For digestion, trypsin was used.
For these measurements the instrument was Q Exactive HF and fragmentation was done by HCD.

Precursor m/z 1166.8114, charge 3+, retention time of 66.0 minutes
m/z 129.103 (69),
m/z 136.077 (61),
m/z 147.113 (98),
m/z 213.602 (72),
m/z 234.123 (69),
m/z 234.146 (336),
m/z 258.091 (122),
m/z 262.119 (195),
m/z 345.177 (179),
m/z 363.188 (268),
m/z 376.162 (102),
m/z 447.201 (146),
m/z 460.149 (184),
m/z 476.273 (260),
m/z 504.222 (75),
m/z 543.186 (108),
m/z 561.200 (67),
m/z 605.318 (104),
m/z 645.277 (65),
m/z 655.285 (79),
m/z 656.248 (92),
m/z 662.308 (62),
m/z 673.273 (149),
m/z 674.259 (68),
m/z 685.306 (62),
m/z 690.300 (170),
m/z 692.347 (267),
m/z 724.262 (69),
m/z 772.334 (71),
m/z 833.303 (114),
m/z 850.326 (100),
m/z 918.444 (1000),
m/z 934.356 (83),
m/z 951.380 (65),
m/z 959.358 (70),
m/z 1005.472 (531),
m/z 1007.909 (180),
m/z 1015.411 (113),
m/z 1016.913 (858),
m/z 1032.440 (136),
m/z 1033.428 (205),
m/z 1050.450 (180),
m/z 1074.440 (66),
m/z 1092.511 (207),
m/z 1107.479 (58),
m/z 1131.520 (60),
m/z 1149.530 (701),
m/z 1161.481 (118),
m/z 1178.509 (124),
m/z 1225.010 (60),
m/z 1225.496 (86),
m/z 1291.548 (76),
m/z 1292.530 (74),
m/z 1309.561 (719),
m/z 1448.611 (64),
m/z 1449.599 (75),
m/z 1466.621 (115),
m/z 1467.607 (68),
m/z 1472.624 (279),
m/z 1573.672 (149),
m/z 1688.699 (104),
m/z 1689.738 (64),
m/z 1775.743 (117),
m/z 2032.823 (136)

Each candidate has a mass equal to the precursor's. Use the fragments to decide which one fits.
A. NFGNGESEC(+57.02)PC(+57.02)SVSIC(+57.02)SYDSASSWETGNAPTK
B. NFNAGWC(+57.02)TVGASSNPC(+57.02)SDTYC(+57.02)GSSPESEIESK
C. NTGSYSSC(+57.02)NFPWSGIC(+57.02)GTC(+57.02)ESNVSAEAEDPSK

Final answer: B, NFNAGWC(+57.02)TVGASSNPC(+57.02)SDTYC(+57.02)GSSPESEIESK.

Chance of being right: 99%
Assignments: 129.103 y1-H2O, 136.077 Imm-Y, 147.113 y1, 234.123 a2, 234.146 y2, 258.091 int. PC(+57.02), 262.119 b2, 345.177 y3-H2O, 363.188 y3, 376.162 b3, 447.201 b4, 460.149 int. PC(+57.02)SD, 476.273 y4, 504.222 b5, 561.200 int. PC(+57.02)SDT, 605.318 y5, 655.285 y12++, 662.308 a6, 673.273 b6-NH3, 685.306 int. PESEIE, 690.300 b6, 692.347 y6, 724.262 int. PC(+57.02)SDTY, 833.303 b7-NH3, 850.326 b7, 918.444 y8, 934.356 b8-NH3, 951.380 b8, 1005.472 y9, 1007.909 y18-H2O++, 1016.913 y18++, 1032.440 b9-H2O, 1033.428 b9-NH3, 1050.450 b9, 1092.511 y10, 1107.479 b10, 1131.520 y11-H2O, 1149.530 y11, 1161.481 b11-NH3, 1178.509 b11, 1291.548 y12-H2O, 1292.530 y12-NH3, 1309.561 y12, 1448.611 b14-H2O, 1449.599 b14-NH3, 1466.621 b14, 1472.624 y13, 1573.672 y14, 1688.699 y15, 1775.743 y16, 2032.823 y18